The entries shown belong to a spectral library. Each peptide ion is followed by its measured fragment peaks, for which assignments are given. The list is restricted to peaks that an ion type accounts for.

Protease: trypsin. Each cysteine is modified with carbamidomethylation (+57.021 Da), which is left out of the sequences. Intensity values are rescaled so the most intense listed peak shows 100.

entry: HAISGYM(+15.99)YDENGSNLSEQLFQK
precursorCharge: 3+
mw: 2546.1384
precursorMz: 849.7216
peakList:
  - [209.103, 51.8, "b_2"]
  - [258.144, 15.5, "y_2-NH3"]
  - [275.171, 14.8, "y_2"]
  - [304.175, 21.6, "b_3-H2O"]
  - [322.188, 15.9, "b_3"]
  - [409.217, 22.7, "b_4"]
  - [422.242, 32.2, "y_3"]
  - [458.227, 18.3, "int. LSEQ"]
  - [535.322, 23.3, "y_4"]
  - [629.306, 99.9, "b_6"]
  - [663.378, 18.8, "y_5"]
  - [776.340, 100.0, "b_7"]
  - [792.425, 18.2, "y_6"]
  - [879.456, 97.3, "y_7"]
  - [939.411, 16.6, "b_8"]
ID confidence: near certain, 99%

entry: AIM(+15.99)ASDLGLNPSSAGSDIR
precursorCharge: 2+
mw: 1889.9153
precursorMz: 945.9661
peakList:
  - [157.134, 3.5, "a_2"]
  - [175.119, 24.5, "y_1"]
  - [185.128, 9.5, "b_2"]
  - [191.085, 3.5, "int. M(+15.99)A-CO"]
  - [219.080, 9.6, "int. M(+15.99)A"]
  - [261.127, 3.9, "int. IM(+15.99)"]
  - [288.203, 86.6, "y_2"]
  - [306.113, 4.9, "int. M(+15.99)AS"]
  - [332.164, 24.3, "b_3"]
  - [403.199, 2.7, "b_4"]
  - [421.138, 14.9, "int. M(+15.99)ASD"]
  - [547.281, 12.7, "y_5"]
  - [587.248, 4.9, "b_6-H2O"]
  - [605.260, 2.8, "b_6"]
  - [618.321, 4.0, "y_6"]
  - [775.368, 4.1, "b_8"]
  - [792.382, 3.2, "y_8"]
  - [872.417, 2.7, "y_9-NH3"]
  - [889.439, 100.0, "y_9"]
  - [1003.482, 45.4, "y_10"]
  - [1116.562, 7.6, "y_11"]
  - [1173.588, 68.6, "y_12"]
  - [1286.673, 26.5, "y_13"]
  - [1401.703, 4.6, "y_14"]
ID confidence: near certain, 99%